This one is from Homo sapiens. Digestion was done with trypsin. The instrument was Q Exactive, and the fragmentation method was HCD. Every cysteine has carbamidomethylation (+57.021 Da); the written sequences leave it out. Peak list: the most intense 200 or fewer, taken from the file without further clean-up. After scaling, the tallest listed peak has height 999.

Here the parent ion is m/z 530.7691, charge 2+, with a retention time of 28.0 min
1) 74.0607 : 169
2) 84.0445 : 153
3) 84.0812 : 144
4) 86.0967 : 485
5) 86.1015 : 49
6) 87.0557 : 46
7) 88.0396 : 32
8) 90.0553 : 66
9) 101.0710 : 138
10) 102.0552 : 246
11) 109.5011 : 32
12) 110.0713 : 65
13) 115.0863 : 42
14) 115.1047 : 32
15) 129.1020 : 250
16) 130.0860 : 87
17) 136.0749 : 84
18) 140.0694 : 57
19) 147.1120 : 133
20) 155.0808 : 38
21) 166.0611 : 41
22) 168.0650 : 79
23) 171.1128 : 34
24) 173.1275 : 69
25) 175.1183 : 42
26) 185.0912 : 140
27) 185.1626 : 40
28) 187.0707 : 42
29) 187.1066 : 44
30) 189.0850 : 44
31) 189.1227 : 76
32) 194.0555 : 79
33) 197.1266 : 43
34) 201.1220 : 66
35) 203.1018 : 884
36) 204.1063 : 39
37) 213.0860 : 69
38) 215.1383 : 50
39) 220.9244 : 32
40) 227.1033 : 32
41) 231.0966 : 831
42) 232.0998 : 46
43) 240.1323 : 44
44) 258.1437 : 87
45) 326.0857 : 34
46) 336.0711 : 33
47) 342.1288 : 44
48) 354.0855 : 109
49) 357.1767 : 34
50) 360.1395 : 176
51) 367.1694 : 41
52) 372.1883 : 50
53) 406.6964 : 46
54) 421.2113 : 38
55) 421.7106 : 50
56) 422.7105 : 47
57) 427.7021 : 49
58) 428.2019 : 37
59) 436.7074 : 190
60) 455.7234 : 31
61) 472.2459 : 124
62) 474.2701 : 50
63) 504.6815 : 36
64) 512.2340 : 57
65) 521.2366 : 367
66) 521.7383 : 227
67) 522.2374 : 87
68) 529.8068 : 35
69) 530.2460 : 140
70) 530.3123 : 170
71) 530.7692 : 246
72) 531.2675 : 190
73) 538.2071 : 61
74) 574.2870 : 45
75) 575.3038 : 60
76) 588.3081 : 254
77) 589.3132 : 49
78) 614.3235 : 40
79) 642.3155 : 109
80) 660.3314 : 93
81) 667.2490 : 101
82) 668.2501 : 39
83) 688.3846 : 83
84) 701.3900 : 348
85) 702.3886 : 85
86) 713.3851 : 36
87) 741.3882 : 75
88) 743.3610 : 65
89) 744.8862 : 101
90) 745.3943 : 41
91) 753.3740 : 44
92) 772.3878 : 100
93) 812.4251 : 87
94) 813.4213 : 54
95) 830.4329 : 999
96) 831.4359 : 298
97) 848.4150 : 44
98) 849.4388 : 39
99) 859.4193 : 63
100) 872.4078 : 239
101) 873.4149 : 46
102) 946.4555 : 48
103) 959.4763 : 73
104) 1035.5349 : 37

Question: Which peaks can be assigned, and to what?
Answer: 90.0553 -> y_1 +A | 189.1227 -> y_2 +V | 474.2701 -> y_4 +RE | 588.3081 -> y_5 +N | 701.3900 -> y_6 +L | 830.4329 -> y_7 +E | 959.4763 -> y_8 +E | 231.0966 -> b_2 +TE | 360.1395 -> b_3 +E | 743.3610 -> b_6 +LNR | 372.1883 -> b_6²⁺ | 872.4078 -> b_7 +E | 436.7074 -> b_7²⁺ | 171.1128 -> y_2-H2O | 812.4251 -> y_7-H2O | 213.0860 -> b_2-H2O | 342.1288 -> b_3-H2O | 427.7021 -> b_7-H2O²⁺ | 74.0607 -> a_1 | 203.1018 -> a_2 | 530.7692 -> parent²⁺ | 357.1767 -> int. ELN | 84.0445 -> imm. E-H2O | 86.0967 -> imm. L/I | 87.0557 -> imm. N | 102.0552 -> imm. E | 204.1063 -> a_2 iso1 | 232.0998 -> b_2 iso1 | 428.2019 -> b_7-H2O²⁺ iso1 | 531.2675 -> parent²⁺ iso1 | 589.3132 -> y_5 iso1 | 702.3886 -> y_6 iso1 | 813.4213 -> y_7-H2O iso1 | 831.4359 -> y_7 iso1 | 873.4149 -> b_7 iso1

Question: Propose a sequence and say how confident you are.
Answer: TEELNREVA - high

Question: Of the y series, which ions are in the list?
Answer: y1, y2, y4, y5, y6, y7 and y8.

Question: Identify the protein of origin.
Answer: Keratin, type I cytoskeletal 14 (KRT14, P02533), residues 310 to 318 (shared; other genes: 2).

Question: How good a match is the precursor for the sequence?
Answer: +3.8 ppm, based on a calculated m/z of 530.7671.